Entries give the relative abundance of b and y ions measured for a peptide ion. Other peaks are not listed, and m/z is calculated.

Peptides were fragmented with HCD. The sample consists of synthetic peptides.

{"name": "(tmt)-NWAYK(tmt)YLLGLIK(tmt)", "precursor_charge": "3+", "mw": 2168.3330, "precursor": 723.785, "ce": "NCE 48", "m_z": [344.213,376.276,489.360,530.292,561.329,601.330,602.444,642.861,659.465,699.403,755.945,764.393,772.549,784.456,885.633,1048.697,1121.651,1284.714], "h": [1000,600,270,550,310,640,80,250,300,70,30,310,140,40,60,20,50,20], "annotation": ["b1","y1","y2","b2","b5++","b3","y3","b6++","y4","b7++","b8++","b4","y5","b9++","y6","y7","b5","b6"]}

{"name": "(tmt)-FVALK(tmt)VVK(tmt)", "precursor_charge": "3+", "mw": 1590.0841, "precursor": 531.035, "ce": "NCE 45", "m_z": [376.276,377.239,466.339,475.344,476.307,509.347,522.881,547.344,558.399,558.881,574.413,607.934,608.415,660.428,931.670,1044.755], "h": [920,1000,110,680,710,300,110,890,300,260,620,140,270,430,160,70], "annotation": ["y1","b1","y4++","y2","b2","b5++","y5++","b3","y6++","b6++","y3","y7++","b7++","b4","y4","y5"]}

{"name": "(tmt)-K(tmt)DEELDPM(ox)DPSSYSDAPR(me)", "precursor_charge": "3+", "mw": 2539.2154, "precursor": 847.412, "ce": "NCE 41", "m_z": [189.135,286.187,294.218,351.731,357.224,416.252,472.251,480.774,497.235,537.316,587.428,594.829,643.356,702.455,722.347,774.387,809.379,831.498,896.411,960.540,993.464,1073.624,1108.491,1188.651], "h": [170,110,20,330,620,170,40,350,20,110,50,1000,30,100,70,40,90,40,100,130,570,40,50,180], "annotation": ["y1","y2","b1++","b2++","y3","b3++","y4","b4++","y9++","b5++","b1","b6++","b7++","b2","y6","b9++","y7","b3","y8","b4","y9","b5","y10","b6"]}

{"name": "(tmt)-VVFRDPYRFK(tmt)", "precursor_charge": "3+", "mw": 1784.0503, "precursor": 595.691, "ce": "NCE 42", "m_z": [329.239,340.226,366.242,376.276,421.758,423.755,428.307,470.284,523.344,575.375,731.477,846.503,939.561], "h": [160,20,20,180,20,110,150,1000,190,70,50,230,70], "annotation": ["b1","y3++","b4++","y1","y4++","b5++","b2","y5++","y2","b3","b4","b5","y5"]}

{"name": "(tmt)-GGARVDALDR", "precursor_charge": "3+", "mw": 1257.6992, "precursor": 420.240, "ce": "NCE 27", "m_z": [175.119,286.179,287.192,290.146,335.714,344.213,393.227,403.230,415.250,428.746,474.267,485.288,542.801,589.294,688.362], "h": [580,160,10,30,10,40,660,70,100,130,310,150,1000,120,50], "annotation": ["y1","b4++","b1","y2","b5++","b2","b6++","y3","b3","b7++","y4","b8++","b9++","y5","y6"]}

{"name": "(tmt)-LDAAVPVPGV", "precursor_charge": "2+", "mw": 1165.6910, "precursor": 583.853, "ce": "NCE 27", "m_z": [272.160,458.281,468.282,600.355,699.424,796.477,895.545], "h": [1000,10,40,70,310,40,600], "annotation": ["y3","b2","y5","b4","b5","b6","b7"]}

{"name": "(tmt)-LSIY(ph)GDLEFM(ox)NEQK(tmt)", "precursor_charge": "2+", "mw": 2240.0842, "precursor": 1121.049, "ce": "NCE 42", "m_z": [343.254,376.276,430.286,504.334,543.370,633.377,747.420,786.400,843.422,958.448,1041.524,1071.532,1200.575], "h": [860,660,1000,410,350,140,210,130,50,470,30,120,160], "annotation": ["b1","y1","b2","y2","b3","y3","y4","b4","b5","b6","y6","b7","b8"]}

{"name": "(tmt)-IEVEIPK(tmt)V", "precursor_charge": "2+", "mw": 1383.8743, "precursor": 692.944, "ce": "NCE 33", "m_z": [343.254,472.297,571.365,572.397,634.405,685.481,700.408,813.492,814.524,913.592,1042.635], "h": [375,375,125,1000,250,250,500,500,375,125,125], "annotation": ["b1","b2","b3","y3","b7++","y4","b4","b5","y5","y6","y7"]}

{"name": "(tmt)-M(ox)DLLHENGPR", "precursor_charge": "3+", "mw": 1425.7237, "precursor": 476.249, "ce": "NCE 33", "m_z": [175.119,272.172,329.193,355.172,377.206,411.714,428.233,443.236,468.257,492.233,492.755,525.770,549.776,572.279,578.287,605.317,709.338,718.401,822.422], "h": [150,40,320,1000,40,100,570,560,160,470,90,50,20,910,50,450,460,440,50], "annotation": ["y1","y2","y3","y6++","b1","y7++","b5++","y4","y8++","b2","b6++","y9++","b7++","y5","b8++","b3","y6","b4","y7"]}

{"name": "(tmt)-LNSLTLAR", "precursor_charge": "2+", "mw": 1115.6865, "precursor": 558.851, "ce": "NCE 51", "m_z": [175.119,246.156,287.190,343.254,359.240,457.297,460.288,544.329,573.372,657.413,660.404,758.461,774.447], "h": [1000,90,40,300,40,340,60,540,30,190,30,80,50], "annotation": ["y1","y2","y5++","b1","y3","b2","y4","b3","y5","b4","y6","b5","y7"]}

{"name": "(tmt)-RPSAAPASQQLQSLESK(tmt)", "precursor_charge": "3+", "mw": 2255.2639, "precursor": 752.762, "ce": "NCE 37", "m_z": [321.200,356.719,376.276,386.271,396.737,405.245,440.764,463.308,484.280,548.309,570.356,592.350,612.338,641.393,668.880,705.434,712.430,724.401,732.910,776.426,792.466,880.520,897.489,920.525,967.552,1033.609,1095.611,1161.668,1223.669,1336.753], "h": [20,70,250,140,20,120,140,620,170,490,10,530,1000,40,220,260,150,40,170,60,480,70,20,200,80,100,130,20,70,30], "annotation": ["b4++","b5++","y1","b1","y5++","b6++","b7++","y2","b8++","b9++","b3","y3","b10++","b4","b11++","y4","b5","y11++","b12++","b13++","y5","b7","b15++","y6","b8","y7","b9","y8","b10","b11"]}

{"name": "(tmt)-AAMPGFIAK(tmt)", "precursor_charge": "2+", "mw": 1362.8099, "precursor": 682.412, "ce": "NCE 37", "m_z": [301.207,372.244,376.276,431.273,447.313,503.285,560.397,600.338,657.359,707.465,764.487,804.428,861.540,917.512,988.549,992.580,1063.617], "h": [390,1000,340,20,380,750,200,30,90,90,110,200,940,120,80,110,110], "annotation": ["b1","b2","y1","y6++","y2","b3","y3","b4","b5","y4","y5","b6","y6","b7","b8","y7","y8"]}

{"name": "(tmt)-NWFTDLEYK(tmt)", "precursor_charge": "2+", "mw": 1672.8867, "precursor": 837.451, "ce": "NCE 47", "m_z": [344.213,376.276,530.292,539.339,668.382,677.361,778.409,781.466,893.435,896.493,997.540,1006.520,1135.562], "h": [1000,260,220,170,50,70,20,50,170,20,20,20,10], "annotation": ["b1","y1","b2","y2","y3","b3","b4","y4","b5","y5","y6","b6","b7"]}

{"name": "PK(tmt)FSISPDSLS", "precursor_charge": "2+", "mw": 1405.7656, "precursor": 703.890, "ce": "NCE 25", "m_z": [219.134,306.166,445.271,455.318,493.797,518.246,551.311,594.827,602.386,605.278,651.369,689.418,802.502,805.394,889.534,1101.614,1188.646], "h": [40,20,120,90,50,670,360,760,170,410,860,120,650,10,1000,80,80], "annotation": ["y2","y3","b6++","b2","b7++","y5","b8++","b9++","b3","y6","b10++","b4","b5","y8","b6","b8","b9"]}